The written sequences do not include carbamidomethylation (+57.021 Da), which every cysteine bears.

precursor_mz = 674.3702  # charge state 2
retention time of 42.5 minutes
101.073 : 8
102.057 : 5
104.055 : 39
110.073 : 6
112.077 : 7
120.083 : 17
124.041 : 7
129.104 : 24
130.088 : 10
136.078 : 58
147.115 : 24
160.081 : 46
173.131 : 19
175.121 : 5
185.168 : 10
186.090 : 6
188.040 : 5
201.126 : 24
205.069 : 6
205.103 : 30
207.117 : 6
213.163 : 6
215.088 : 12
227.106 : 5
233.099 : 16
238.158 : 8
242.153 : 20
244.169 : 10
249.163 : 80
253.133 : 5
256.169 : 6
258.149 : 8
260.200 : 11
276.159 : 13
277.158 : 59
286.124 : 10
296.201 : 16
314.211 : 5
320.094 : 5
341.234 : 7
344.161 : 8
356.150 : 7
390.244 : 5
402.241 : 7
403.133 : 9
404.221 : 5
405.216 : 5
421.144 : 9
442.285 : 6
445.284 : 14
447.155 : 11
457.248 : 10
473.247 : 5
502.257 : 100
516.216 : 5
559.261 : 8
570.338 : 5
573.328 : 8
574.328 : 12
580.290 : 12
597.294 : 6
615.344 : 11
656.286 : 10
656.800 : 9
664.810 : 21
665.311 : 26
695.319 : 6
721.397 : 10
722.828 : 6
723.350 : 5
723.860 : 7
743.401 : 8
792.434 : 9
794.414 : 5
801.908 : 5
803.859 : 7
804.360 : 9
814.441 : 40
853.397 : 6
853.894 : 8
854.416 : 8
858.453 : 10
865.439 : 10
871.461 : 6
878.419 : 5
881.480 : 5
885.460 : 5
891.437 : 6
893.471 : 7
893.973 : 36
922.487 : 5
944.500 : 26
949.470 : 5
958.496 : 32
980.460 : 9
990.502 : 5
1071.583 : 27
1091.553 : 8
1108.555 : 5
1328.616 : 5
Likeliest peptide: YLLSQQIPEEK (secure)
Calculated monoisotopic mass: 1346.7082 Da | Precursor error: +13.1 ppm | Backbone bonds with an ion: 8 of 10 | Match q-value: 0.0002
Peak assignments: y1 (147.115) | y2 (276.159) | y4 (502.257) | y5 (615.344) | y6 (743.401) | y7 (871.461) | y8 (958.496) | y9 (1071.583) | b2 (277.158) | b3 (390.244) | y1-18 (129.104) | y1-17 (130.088) | y2-18 (258.149) | a2 (249.163) | internal-LLS-18 (296.201) | internal-LLS (314.211) | internal-SQQ (344.161) | internal-PEE (356.150) | internal-LSQQ (457.248) | immonium Q (101.073) | immonium E (102.057) | immonium Y (136.078)
Probably mixed in: MTALRPPTNDEAFEGQIK (3+), giving b2 (233.099) | y2 (260.200) | y4 (445.284) | b5 (573.328) | y5 (574.328) | y6 (721.397) | y7 (792.434)

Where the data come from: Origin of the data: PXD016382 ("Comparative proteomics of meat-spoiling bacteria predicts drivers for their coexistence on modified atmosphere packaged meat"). Recorded for this sample: material: bacterial cells; medium: meat simulation medium; time: exponential growth phase. Proteins were subjected to digestion with trypsin. Fragmentation: HCD; instrument: Q Exactive HF-X.